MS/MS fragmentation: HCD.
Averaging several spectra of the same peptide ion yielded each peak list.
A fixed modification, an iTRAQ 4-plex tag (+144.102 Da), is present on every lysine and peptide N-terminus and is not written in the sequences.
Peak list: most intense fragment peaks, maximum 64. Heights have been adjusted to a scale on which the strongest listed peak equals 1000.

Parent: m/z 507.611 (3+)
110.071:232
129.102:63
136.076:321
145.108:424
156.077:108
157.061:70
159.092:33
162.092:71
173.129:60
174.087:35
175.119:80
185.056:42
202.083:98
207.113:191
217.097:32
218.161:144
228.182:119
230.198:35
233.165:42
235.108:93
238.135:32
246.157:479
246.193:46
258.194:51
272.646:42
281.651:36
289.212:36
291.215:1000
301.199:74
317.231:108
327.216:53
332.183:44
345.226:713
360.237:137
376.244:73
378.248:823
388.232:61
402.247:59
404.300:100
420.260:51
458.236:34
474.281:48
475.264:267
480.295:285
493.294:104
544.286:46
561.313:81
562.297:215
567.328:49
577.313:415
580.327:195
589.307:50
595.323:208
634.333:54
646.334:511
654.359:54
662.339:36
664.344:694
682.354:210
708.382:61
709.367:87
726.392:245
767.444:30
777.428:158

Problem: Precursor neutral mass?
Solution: Take the m/z, subtract 1.00728, multiply what remains by 3, and you get 1519.811 Da.

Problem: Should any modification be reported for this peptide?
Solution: The answer is no.

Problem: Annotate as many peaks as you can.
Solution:
y1 +K: 291.22
y2 +S: 378.25
y5 +FSN: 726.39
b1 +T: 246.16
b2 +V: 345.23
b4 +YS: 595.32
b5 +S: 682.35
y2-H2O: 360.24
y3-H2O: 474.28
y3-NH3: 475.26
y3-NH3^2: 238.14
y4-H2O: 561.31
y4-NH3: 562.30
y4-NH3^2: 281.65
y5-H2O: 708.38
y5-NH3: 709.37
b2-H2O: 327.22
b4-H2O: 577.31
b5-H2O: 664.34
b6-H2O: 777.43
a1: 218.16
a2: 317.23
a3: 480.30
a4: 567.33
a5: 654.36
internal SN-CO: 174.09
internal SN: 202.08
internal FS-CO: 207.11
internal FS-H2O: 217.10
internal FS: 235.11
Imm-Y: 136.08
whole tag: 145.11

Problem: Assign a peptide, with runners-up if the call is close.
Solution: TVYSSIFSNSK - 99%